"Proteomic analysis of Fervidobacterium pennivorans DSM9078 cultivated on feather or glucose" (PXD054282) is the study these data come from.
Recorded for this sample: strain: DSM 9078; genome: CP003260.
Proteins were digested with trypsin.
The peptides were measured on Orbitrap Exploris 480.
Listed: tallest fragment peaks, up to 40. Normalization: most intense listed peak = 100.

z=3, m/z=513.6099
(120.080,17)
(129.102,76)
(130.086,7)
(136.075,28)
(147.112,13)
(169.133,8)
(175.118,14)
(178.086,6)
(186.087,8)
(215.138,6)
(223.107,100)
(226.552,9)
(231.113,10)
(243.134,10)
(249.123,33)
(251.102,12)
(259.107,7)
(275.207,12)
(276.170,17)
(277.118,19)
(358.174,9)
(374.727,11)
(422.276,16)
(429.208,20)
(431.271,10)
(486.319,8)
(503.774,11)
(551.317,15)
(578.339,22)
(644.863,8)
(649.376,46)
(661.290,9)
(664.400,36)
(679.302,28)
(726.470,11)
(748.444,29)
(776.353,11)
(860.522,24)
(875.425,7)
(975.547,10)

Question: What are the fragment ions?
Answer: 120.08 immonium F, 129.10 y(1)-H2O, 130.09 y(1)-NH3, 136.08 immonium Y, 147.11 y(1), 186.09 internal-GQ, 215.14 internal-LE-CO, 223.11 a(2), 243.13 internal-LE, 249.12 internal-EF-CO, 251.10 b(2), 259.11 internal-EF-H2O, 275.21 y(2), 276.17 internal-FK, 277.12 internal-EF, 422.28 y(3), 429.21 b(8)-H2O^2, 551.32 y(4), 644.86 y(11)^2, 661.29 b(6)-H2O, 664.40 y(5), 679.30 b(6), 776.35 b(7), 860.52 y(7), 875.43 b(8), 975.55 y(8)

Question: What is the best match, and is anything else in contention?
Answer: SYGQKDPVLEFKK
Assignment confidence: secure, 99%

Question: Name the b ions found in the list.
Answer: b2, b6, b7 and b8.